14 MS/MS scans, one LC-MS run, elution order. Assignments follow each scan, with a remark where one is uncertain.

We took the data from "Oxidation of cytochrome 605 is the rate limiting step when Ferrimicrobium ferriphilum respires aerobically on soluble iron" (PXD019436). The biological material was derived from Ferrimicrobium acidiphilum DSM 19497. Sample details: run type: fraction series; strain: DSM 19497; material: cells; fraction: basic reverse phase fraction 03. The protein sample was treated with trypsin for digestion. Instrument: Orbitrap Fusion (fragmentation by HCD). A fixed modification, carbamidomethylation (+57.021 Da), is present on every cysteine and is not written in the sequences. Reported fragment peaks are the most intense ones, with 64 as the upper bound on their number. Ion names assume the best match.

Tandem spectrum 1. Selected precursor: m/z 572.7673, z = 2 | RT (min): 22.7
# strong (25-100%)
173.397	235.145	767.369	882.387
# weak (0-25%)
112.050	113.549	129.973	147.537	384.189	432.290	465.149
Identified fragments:
| m/z | ion |
|---|---|
| 767.369 | y7 |
| 384.189 | y7^2 |
| 882.387 | y8 |
| 235.145 | a2 |
Putative peptide: VYDPPRPDGE
Assignment confidence: uncertain
Competing matches: nothing close

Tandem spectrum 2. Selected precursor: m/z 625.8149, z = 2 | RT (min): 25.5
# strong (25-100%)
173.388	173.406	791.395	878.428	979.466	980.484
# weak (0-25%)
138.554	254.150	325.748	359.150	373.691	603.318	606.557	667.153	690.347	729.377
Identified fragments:
| m/z | ion |
|---|---|
| 603.318 | y5 |
| 690.347 | y6 |
| 791.395 | y7 |
| 878.428 | y8 |
| 254.150 | b3-H2O |
Putative peptide: ASITSTSADELR
Assignment confidence: probable
Competing matches: nothing close

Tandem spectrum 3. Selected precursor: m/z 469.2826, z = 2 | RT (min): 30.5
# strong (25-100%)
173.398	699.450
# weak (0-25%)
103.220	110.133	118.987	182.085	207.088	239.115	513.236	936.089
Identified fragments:
| m/z | ion |
|---|---|
| 699.450 | y7 |
| 239.115 | b2 |
Putative peptide: THALGILGR
Assignment confidence: uncertain
Competing matches: nothing close

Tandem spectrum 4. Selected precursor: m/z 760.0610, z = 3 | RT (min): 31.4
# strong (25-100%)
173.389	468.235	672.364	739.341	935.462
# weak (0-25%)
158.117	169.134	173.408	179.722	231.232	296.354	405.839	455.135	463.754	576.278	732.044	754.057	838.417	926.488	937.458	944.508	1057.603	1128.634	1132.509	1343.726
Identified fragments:
| m/z | ion |
|---|---|
| 576.278 | y5 |
| 739.341 | y6 |
| 838.417 | y7 |
| 935.462 | y8 |
| 468.235 | y8^2 |
| 944.508 | b9 |
| 1057.603 | b10 |
| 1128.634 | b11 |
| 1343.726 | b13 |
| 672.364 | b13^2 |
| 926.488 | b9-H2O |
| 463.754 | b9-H2O^2 |
| 754.057 | precursor-H2O^3 |
Putative peptide: KAELNTSLSLANTPVYSNNNK
Assignment confidence: probable
Competing matches: nothing close

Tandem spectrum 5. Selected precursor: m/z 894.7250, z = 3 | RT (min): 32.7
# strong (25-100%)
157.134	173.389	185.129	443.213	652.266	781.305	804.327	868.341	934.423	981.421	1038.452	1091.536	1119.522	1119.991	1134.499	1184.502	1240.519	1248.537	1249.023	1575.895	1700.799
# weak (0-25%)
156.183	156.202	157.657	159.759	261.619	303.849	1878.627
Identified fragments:
| m/z | ion |
|---|---|
| 652.266 | y6 |
| 781.305 | y7 |
| 868.341 | y8 |
| 981.421 | y9 |
| 1248.537 | y22^2 |
| 185.129 | b2 |
| 443.213 | b4 |
| 157.134 | a2 |
Putative peptide: AIEEYIEEHGVEDGQLSEAM[Oxidation]DDGK as its M+2 isotope
Assignment confidence: favoured
Competing matches: AIEEYIEEHGVEDGQ[Deamidated]LSEAM[Oxidation]DDGK as its M+1 isotope [outside chance]
Deamidation and a 13C precursor both add about 1 Da.

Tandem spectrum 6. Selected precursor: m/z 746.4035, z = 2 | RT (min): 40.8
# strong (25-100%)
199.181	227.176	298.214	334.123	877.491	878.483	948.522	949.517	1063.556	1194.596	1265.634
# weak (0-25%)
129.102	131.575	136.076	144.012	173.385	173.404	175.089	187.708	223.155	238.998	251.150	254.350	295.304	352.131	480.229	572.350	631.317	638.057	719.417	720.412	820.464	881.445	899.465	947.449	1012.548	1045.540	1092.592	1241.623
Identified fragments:
| m/z | ion |
|---|---|
| 572.350 | y5 |
| 719.417 | y6 |
| 820.464 | y7 |
| 877.491 | y8 |
| 948.522 | y9 |
| 1063.556 | y10 |
| 1194.596 | y11 |
| 1265.634 | y12 |
| 227.176 | b2 |
| 298.214 | b3 |
| 1045.540 | y10-H2O |
| 199.181 | a2 |
Putative peptide: IIAMN[Deamidated]AGTFGNIIR
Assignment confidence: probable
Competing matches: nothing close

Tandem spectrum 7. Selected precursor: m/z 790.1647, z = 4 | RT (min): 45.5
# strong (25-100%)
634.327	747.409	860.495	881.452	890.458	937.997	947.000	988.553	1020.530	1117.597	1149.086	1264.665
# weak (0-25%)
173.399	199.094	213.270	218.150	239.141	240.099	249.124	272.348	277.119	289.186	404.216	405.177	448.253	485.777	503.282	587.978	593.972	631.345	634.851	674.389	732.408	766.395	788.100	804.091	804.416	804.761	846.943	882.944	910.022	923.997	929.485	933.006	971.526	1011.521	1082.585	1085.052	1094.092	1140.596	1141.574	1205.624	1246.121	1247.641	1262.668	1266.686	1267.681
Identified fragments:
| m/z | ion |
|---|---|
| 218.150 | y2 |
| 289.186 | y3 |
| 404.216 | y4 |
| 503.282 | y5 |
| 634.327 | y6 |
| 747.409 | y7 |
| 860.495 | y8 |
| 988.553 | y9 |
| 1117.597 | y10 |
| 1264.665 | y11 |
| 674.389 | b6 |
| 1267.681 | b12 |
| 732.408 | b14^2 |
| 846.943 | b16^2 |
| 890.458 | b17^2 |
| 593.972 | b17^3 |
| 947.000 | b18^2 |
| 1020.530 | b19^2 |
| 1085.052 | b20^2 |
| 1149.086 | b21^2 |
| 766.395 | b21^3 |
| 1205.624 | b22^2 |
| 804.091 | b22^3 |
| 971.526 | y9-NH3 |
| 485.777 | y9-H2O^2 |
| 1247.641 | y11-NH3 |
| 881.452 | b17-H2O^2 |
| 937.997 | b18-H2O^2 |
| 1011.521 | b19-H2O^2 |
| 249.124 | internal FE-CO |
| 277.119 | internal FE |
| 405.177 | internal FEQ |
Putative peptide: GKDIFLLQSHAGPVNDSIFEQLIMVDAAK as its M+1 isotope
Assignment confidence: secure
Competing matches: nothing close

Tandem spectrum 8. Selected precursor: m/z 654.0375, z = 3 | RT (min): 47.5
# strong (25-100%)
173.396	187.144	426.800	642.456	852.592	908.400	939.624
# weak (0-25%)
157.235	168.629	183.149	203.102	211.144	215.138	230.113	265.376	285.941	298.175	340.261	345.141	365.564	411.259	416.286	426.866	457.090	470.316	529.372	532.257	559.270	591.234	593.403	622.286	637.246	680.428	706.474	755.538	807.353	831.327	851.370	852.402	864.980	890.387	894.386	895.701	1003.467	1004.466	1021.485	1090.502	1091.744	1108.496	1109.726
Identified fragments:
| m/z | ion |
|---|---|
| 416.286 | y4 |
| 529.372 | y5 |
| 642.456 | y6 |
| 755.538 | y7 |
| 852.592 | y8 |
| 426.800 | y8^2 |
| 939.624 | y9 |
| 470.316 | y9^2 |
| 1109.726 | y11 |
| 215.138 | b2 |
| 559.270 | b5 |
| 851.370 | b7 |
| 908.400 | b8 |
| 1021.485 | b9 |
| 864.980 | y16-NH3^2 |
| 298.175 | b3-H2O |
| 890.387 | b8-H2O |
| 1003.467 | b9-H2O |
| 1004.466 | b9-NH3 |
| 1090.502 | b10-H2O |
| 187.144 | a2 |
| 183.149 | internal PL-CO |
| 211.144 | internal PL |
| 230.113 | internal TQ |
| 340.261 | internal LLI |
| 345.141 | internal TQD |
| 411.259 | internal LSPL |
| 593.403 | internal PLLIGV |
Putative peptide: TITQDYQ[Deamidated]GLSPLLIGVLK
Assignment confidence: probable
Competing matches: nothing close

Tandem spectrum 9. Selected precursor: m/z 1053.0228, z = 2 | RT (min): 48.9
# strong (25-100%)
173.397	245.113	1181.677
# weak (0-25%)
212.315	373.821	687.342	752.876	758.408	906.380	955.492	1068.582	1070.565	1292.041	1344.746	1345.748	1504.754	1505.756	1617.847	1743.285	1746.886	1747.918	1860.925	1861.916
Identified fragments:
| m/z | ion |
|---|---|
| 245.113 | y2 |
| 955.492 | b9 |
| 1068.582 | b10 |
| 1181.677 | b11 |
| 1344.746 | b12 |
| 1504.754 | b13 |
| 752.876 | b13^2 |
| 1617.847 | b14 |
| 1746.886 | b15 |
| 1860.925 | b16 |
| 906.380 | y7-H2O |
| 1345.748 | b12 isotope |
| 1505.756 | b13 isotope |
| 1861.916 | b16 isotope |
Putative peptide: AAINYLTAHLIYCIENPE
Assignment confidence: probable
Competing matches: nothing close

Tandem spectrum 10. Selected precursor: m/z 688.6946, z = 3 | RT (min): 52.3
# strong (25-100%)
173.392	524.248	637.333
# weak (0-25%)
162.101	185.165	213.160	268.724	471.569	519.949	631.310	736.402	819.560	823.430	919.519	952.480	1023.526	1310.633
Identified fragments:
| m/z | ion |
|---|---|
| 524.248 | y4 |
| 637.333 | y5 |
| 736.402 | y6 |
| 823.430 | y7 |
| 952.480 | y8 |
| 1023.526 | y9 |
| 213.160 | b2 |
| 631.310 | b6 |
| 185.165 | a2 |
Putative peptide: VLASMEPLSLAESVLGQ[Deamidated]YR
Assignment confidence: probable
Competing matches: nothing close

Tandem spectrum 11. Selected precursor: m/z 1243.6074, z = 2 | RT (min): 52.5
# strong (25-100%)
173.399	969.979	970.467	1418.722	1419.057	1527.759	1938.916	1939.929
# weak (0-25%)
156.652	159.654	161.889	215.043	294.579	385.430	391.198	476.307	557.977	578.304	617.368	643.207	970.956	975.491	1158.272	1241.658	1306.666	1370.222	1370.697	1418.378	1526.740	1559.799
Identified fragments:
| m/z | ion |
|---|---|
| 391.198 | y3 |
| 617.368 | y5 |
| 1306.666 | y11 |
| 1526.740 | y13 |
| 1938.916 | y16 |
| 969.979 | y16^2 |
| 1939.929 | y16 isotope |
Putative peptide: LVGFMPWEGYNFEDAIIISER
Assignment confidence: probable
Competing matches: nothing close

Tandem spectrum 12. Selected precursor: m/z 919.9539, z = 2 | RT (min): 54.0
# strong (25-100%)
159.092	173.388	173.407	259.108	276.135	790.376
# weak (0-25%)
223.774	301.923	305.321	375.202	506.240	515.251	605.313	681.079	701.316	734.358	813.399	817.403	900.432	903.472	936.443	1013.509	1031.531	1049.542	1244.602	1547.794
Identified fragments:
| m/z | ion |
|---|---|
| 276.135 | y2 |
| 790.376 | y7 |
| 903.472 | y8 |
| 375.202 | b3 |
| 506.240 | b4 |
| 605.313 | b5 |
| 734.358 | b6 |
| 936.443 | b8 |
| 1049.542 | b9 |
| 817.403 | b7-H2O |
| 1031.531 | b9-H2O |
| 159.092 | imm(W) |
Putative peptide: LFNMVETTILDGTQWA
Assignment confidence: probable
Competing matches: nothing close

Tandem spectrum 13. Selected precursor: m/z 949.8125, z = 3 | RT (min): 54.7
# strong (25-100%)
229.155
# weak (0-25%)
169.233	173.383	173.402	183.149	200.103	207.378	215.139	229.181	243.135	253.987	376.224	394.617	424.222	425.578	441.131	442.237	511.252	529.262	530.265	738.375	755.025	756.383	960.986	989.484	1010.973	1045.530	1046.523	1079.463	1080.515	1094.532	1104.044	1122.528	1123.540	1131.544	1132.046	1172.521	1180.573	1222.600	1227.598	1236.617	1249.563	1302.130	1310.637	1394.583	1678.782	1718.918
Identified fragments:
| m/z | ion |
|---|---|
| 229.155 | y2 |
| 376.224 | y3 |
| 1046.523 | y20^2 |
| 243.135 | b2 |
| 442.237 | b4 |
| 529.262 | b5 |
| 756.383 | b8 |
| 1045.530 | b21^2 |
| 1131.544 | b23^2 |
| 1236.617 | b25^2 |
| 424.222 | b4-H2O |
| 511.252 | b5-H2O |
| 738.375 | b8-H2O |
| 1094.532 | b22-NH3^2 |
| 1122.528 | b23-H2O^2 |
| 1227.598 | b25-H2O^2 |
| 215.139 | a2 |
| 200.103 | internal AQ |
Putative peptide: ELAQSGGLLSGLGSHYFSDGLDGPLFPL
Assignment confidence: probable
Competing matches: nothing close

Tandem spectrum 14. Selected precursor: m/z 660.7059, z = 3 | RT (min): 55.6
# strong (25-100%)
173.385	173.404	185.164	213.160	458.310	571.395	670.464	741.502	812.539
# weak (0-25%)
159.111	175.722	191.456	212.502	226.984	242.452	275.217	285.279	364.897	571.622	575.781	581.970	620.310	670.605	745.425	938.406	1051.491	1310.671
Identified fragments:
| m/z | ion |
|---|---|
| 458.310 | y4 |
| 571.395 | y5 |
| 670.464 | y6 |
| 741.502 | y7 |
| 812.539 | y8 |
| 213.160 | b2 |
| 1051.491 | b10-H2O |
| 185.164 | a2 |
Putative peptide: VIVADDPEETVAAVLGILR
Assignment confidence: probable
Competing matches: nothing close